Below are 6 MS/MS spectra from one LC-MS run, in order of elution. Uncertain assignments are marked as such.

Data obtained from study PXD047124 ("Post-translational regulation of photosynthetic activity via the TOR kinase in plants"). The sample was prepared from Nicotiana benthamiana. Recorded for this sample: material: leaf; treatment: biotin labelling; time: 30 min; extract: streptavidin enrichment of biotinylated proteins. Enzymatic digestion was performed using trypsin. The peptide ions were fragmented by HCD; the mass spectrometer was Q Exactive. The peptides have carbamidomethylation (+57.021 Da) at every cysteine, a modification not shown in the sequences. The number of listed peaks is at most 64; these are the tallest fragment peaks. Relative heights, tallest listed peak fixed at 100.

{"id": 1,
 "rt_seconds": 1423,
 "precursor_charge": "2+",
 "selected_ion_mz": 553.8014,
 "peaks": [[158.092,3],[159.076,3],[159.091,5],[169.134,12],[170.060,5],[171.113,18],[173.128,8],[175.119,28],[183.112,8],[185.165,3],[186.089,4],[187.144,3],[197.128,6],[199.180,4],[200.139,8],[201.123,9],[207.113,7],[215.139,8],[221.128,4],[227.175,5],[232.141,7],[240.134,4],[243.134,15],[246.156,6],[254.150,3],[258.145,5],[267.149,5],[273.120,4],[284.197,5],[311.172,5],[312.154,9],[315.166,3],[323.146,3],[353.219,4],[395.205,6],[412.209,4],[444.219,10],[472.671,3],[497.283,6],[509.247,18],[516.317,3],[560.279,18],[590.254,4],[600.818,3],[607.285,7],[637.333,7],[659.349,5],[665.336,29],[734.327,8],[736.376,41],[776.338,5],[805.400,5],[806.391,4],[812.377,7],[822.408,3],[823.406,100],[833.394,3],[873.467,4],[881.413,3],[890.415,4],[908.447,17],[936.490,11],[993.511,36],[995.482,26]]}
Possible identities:
1. LGLSAK[+27.9949]NYGR, probability 0.90
Ions assigned:
158.09: y1-NH3
159.08: int(SA)
171.11: b2
173.13: int(LS-CO)
175.12: y1
183.11: int(LS-H2O)
201.12: int(LS)
232.14: y2
240.13: int(GLS-H2O)
258.15: int(GLS)
284.20: b3
315.17: int(SAK[+27.9949])
353.22: b4-H2O
395.21: y3
412.21: y7²⁺
509.25: y4
665.34: y5
736.38: y6
805.40: y7-H2O
823.41: y7
936.49: y8
993.51: y9

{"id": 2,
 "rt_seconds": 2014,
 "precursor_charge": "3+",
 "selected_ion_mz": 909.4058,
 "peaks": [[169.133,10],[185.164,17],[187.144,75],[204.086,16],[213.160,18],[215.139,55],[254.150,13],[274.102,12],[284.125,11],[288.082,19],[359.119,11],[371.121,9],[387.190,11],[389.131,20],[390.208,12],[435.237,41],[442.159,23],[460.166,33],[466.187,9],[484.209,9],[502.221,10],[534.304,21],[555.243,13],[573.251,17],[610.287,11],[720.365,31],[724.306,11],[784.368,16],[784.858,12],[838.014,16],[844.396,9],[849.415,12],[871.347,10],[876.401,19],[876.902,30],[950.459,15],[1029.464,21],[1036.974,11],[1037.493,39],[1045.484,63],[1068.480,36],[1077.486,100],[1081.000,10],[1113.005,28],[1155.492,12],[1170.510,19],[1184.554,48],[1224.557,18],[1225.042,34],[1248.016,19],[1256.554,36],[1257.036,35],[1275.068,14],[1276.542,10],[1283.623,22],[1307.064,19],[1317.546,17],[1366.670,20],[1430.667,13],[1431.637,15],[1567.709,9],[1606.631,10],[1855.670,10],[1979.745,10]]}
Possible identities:
1. ITGDDAP[+15.9949]GETWHM[+15.9949]VFSTEGEVPYR, probability 0.35
2. ITGDDAPGETW[+15.9949]HM[+15.9949]VFSTEGEVPYR, probability 0.35
Localization is not certain.
Ions assigned (best match):
187.14: a2
215.14: b2
254.15: b3-H2O
274.10: int(TGD)
288.08: int(GDD)
359.12: int(GDDA)
387.19: b4
389.13: int(TGDD)
435.24: y3
484.21: b5-H2O
502.22: b5
534.30: y4
555.24: b6-H2O
573.25: b6
720.37: y6
724.31: int(P[+15.9949]GETWH)
784.37: y13²⁺
849.42: y7
950.46: y8
1037.49: y9
1045.48: y18-CH4SO²⁺
1068.48: y18-H2O²⁺
1077.49: y18²⁺
1081.00: y19-CH4SO²⁺
1113.01: y19²⁺
1170.51: y20²⁺
1184.55: y10
1248.02: y22-NH3²⁺
1256.55: y22²⁺
1275.07: y23-CH4SO²⁺
1276.54: b23²⁺
1283.62: y11
1307.06: y23²⁺
1366.67: y12-CH4SO
1430.67: y12
1567.71: y13

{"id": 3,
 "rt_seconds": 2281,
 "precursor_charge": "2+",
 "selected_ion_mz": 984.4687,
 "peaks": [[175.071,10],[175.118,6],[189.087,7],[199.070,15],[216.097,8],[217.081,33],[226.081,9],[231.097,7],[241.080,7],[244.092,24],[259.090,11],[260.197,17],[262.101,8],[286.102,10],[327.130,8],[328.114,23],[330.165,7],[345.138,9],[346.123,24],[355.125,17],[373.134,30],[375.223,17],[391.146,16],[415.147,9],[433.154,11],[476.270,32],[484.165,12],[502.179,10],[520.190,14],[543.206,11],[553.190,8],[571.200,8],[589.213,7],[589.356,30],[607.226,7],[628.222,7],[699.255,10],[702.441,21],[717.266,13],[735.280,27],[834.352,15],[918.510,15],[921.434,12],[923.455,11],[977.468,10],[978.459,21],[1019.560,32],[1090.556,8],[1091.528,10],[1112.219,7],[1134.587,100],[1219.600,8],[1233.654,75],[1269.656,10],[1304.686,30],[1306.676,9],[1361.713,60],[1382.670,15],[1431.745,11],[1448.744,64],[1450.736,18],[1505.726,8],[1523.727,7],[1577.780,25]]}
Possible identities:
1. SSSEESGAVDTSELLTDLK, probability 0.99
Ions assigned:
175.07: b2
189.09: int(TS)
199.07: int(SE-H2O)
216.10: int(SGA)
217.08: int(SE)
231.10: int(EE-CO)
241.08: int(EE-H2O)
244.09: b3-H2O
259.09: int(EE)
260.20: y2
262.10: b3
328.11: int(SEE-H2O)
330.17: int(SEL)
345.14: int(ESGA)
346.12: int(SEE)
373.13: b4-H2O
375.22: y3
391.15: b4
433.15: int(SSEE)
476.27: y4
502.18: b5-H2O
520.19: b5
589.21: b6-H2O
589.36: y5
607.23: b6
702.44: y6
717.27: b8-H2O
735.28: b8
834.35: b9
918.51: y8
1019.56: y9
1134.59: y10
1233.65: y11
1304.69: y12
1361.71: y13
1448.74: y14
1577.78: y15

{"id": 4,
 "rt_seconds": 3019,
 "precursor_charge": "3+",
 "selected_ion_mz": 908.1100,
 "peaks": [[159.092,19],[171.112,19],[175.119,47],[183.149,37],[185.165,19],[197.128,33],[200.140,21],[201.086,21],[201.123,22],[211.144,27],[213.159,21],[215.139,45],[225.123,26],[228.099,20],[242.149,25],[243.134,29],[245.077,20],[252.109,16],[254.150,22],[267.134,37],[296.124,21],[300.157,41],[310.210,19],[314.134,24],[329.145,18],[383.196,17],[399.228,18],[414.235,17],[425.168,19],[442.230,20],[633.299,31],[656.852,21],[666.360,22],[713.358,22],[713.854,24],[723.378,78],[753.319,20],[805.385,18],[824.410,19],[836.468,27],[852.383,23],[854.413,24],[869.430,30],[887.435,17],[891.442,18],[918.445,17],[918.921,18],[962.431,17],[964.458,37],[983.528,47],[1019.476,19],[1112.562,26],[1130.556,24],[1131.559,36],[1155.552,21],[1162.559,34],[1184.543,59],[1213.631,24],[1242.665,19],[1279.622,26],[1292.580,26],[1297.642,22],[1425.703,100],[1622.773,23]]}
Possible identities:
1. LGVEN[+0.9840]GANLAEDIPDTEFLGYNTLR, probability 0.75
2. LGVENGAN[+0.9840]LAEDIPDTEFLGYNTLR, probability 0.15
Localization is not certain.
Ions assigned (best match):
171.11: b2
175.12: y1
296.12: int(PDT-H2O)
314.13: int(PDT)
399.23: b4
666.36: y5
713.36: y12²⁺
713.85: y12²⁺ M+1
723.38: y6
836.47: y7
869.43: b9
918.45: y16-H2O²⁺
918.92: y16-NH3²⁺
983.53: y8
1112.56: y9
1162.56: y21²⁺
1184.54: b12
1213.63: y10
1279.62: b13-H2O
1297.64: b13
1425.70: y12

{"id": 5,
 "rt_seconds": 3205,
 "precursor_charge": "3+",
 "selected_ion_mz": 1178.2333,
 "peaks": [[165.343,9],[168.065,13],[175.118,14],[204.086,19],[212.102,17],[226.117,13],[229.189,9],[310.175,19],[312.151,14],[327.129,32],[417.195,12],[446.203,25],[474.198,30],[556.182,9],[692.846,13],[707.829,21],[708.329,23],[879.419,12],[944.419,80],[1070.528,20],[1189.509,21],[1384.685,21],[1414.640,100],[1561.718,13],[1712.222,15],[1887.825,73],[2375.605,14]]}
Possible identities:
1. DTISPIESQVSNIFIPNDFPQSGDETYNLYK isolated at M+1, probability 0.60
Ions assigned:
212.10: int(PN)
226.12: int(PQ)
310.18: y2
312.15: b3-H2O
327.13: int(PND)
417.20: b4
474.20: int(PNDF)
707.83: y12²⁺
708.33: y12²⁺ M+1
944.42: y16²⁺
1070.53: b10
1384.69: b13
1414.64: y12
1561.72: y13
1887.83: y16

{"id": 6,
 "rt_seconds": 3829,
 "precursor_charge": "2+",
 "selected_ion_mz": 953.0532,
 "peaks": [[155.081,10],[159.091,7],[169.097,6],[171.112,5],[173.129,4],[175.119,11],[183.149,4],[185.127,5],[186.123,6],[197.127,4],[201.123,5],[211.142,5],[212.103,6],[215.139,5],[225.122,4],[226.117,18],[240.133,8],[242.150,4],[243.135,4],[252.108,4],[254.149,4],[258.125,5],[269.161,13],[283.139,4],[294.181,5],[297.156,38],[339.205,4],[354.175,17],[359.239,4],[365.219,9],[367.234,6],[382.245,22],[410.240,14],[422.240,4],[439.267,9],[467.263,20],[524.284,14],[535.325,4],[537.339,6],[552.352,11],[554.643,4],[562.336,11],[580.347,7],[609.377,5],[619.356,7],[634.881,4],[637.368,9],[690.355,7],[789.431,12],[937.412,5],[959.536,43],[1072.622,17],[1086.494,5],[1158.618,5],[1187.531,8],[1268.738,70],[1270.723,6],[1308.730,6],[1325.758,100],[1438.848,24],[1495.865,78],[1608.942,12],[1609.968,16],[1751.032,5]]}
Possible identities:
1. ALPQGLAALLQKVEP[+15.9949]ANR, probability 0.25
Ions assigned:
175.12: y1
185.13: b2
242.15: int(GLA)
283.14: int(PQG)
339.21: int(LPQ)
382.25: a4
410.24: b4
439.27: a5
467.26: b5
552.35: a6
562.34: b6-H2O
580.35: b6
619.36: y11-NH3²⁺
1308.73: y12-NH3
1325.76: y12
1438.85: y13
1495.87: y14